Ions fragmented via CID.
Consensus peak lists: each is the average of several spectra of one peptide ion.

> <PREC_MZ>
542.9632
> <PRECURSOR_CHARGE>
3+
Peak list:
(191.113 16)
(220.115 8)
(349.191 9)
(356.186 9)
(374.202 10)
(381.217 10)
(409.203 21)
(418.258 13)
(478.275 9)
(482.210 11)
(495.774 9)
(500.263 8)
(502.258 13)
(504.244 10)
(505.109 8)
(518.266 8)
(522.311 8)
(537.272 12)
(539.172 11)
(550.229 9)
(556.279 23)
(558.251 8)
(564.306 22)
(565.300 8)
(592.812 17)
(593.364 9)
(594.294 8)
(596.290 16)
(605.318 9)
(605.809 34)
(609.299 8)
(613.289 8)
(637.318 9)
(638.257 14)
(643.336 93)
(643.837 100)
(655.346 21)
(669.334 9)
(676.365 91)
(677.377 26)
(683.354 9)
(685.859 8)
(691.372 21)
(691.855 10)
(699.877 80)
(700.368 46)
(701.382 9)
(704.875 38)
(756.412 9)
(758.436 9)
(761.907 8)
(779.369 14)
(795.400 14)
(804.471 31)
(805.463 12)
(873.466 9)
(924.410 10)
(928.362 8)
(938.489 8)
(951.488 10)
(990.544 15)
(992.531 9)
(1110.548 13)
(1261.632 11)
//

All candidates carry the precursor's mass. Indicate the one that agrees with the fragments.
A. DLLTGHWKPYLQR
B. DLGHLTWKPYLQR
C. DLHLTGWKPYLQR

DLLTGHWKPYLQR, candidate A.

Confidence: 99%
Interpreted peaks:
374.202	int. PYL
482.210	int. TGHW
495.774	y7++
500.263	b5
502.258	int. PYLQ
537.272	p-NH3+++
564.306	y8++
592.812	y9++
637.318	b6
643.336	y10++
643.837	y10++ M+1
676.365	y5
677.377	y5 M+1
691.372	y11-NH3++
699.877	y11++
700.368	y11++ M+1
756.412	y12++
804.471	y6
805.463	y6 M+1
951.488	b8
990.544	y7
1110.548	y8-NH3